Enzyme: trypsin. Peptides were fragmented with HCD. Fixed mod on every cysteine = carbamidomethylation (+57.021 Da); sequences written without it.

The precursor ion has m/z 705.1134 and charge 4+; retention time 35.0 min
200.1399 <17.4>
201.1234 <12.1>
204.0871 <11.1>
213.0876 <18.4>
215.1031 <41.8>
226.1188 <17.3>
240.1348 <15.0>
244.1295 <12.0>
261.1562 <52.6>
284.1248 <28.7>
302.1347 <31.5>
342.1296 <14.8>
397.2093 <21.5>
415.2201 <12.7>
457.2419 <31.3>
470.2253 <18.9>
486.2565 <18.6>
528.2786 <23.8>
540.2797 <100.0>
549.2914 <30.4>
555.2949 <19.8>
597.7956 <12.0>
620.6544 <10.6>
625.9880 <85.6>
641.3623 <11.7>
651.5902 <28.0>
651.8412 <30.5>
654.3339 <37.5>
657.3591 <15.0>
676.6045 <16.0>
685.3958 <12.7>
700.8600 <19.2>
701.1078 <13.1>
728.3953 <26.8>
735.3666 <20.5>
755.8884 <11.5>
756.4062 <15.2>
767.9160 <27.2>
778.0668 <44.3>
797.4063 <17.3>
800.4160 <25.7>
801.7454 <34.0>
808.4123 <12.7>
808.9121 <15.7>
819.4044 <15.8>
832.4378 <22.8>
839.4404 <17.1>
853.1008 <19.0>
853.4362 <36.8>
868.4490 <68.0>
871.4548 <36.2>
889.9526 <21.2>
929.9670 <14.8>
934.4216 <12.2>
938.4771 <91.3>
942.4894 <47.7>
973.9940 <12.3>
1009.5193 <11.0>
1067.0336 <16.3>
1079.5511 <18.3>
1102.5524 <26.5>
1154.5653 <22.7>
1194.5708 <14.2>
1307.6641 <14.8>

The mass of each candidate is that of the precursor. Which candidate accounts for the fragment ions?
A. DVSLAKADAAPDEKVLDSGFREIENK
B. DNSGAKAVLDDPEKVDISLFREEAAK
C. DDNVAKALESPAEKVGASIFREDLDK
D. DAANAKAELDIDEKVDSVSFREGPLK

Candidate A, DVSLAKADAAPDEKVLDSGFREIENK. Matched b and y ions per candidate: 33 for A, 0 for B, 1 for C and 1 for D.

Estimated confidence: 99%
Ions assigned: 200.1399 AK internal, 201.1234 SL internal, 213.0876 PD internal, 215.1031 b_2, 240.1348 AAP internal, 244.1295 y_2-NH3, 261.1562 y_2, 284.1248 b_3-H2O, 302.1347 b_3, 342.1296 PDE internal, 397.2093 b_4-H2O, 415.2201 b_4, 470.2253 PDEK internal, 486.2565 b_5, 528.2786 REIE internal, 540.2797 y_9^2+, 555.2949 y_14^3+, 597.7956 y_10^2+, 625.9880 y_16^3+, 651.5902 y_24^4+, 651.8412 y_24^4+ isotope, 654.3339 y_11^2+, 685.3958 b_7, 700.8600 p-NH3^4+, 701.1078 p-NH3^4+ isotope, 735.3666 y_20^3+, 755.8884 b_15^2+, 767.9160 y_13^2+, 778.0668 y_21^3+, 800.4160 b_8, 801.7454 y_22^3+, 832.4378 y_14^2+, 839.4404 y_23^3+, 853.1008 b_24^3+, 853.4362 b_9-H2O, 868.4490 y_24^3+, 871.4548 b_9, 889.9526 y_15^2+, 929.9670 y_16-NH3^2+, 938.4771 y_16^2+, 942.4894 b_10, 973.9940 y_17^2+, 1009.5193 y_18^2+, 1067.0336 y_19^2+, 1079.5511 y_9, 1102.5524 y_20^2+, 1154.5653 b_12, 1194.5708 y_10, 1307.6641 y_11